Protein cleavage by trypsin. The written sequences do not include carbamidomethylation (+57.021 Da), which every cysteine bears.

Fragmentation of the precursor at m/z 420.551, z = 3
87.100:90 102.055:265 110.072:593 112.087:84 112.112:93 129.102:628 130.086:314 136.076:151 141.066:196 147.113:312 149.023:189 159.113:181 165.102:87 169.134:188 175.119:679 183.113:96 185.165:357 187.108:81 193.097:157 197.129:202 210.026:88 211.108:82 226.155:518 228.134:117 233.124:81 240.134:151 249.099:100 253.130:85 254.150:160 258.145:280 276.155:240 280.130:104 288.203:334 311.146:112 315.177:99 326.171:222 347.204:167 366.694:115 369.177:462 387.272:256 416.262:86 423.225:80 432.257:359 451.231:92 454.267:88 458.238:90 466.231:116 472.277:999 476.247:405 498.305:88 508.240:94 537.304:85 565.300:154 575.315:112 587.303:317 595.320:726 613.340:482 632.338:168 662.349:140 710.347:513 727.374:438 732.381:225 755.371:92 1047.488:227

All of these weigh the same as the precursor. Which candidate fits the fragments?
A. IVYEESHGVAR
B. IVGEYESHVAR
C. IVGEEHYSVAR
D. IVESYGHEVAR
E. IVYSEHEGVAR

C

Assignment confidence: 0.99
Peak labels:
mz,ion
595.320,y5
175.119,y1
110.072,H immonium
432.257,y4
185.165,a2
258.145,SVA internal
102.055,E immonium
1047.488,y9
732.381,y6
136.076,Y immonium
240.134,SVA-H2O internal
366.694,y6++
112.087,R-NH3 immonium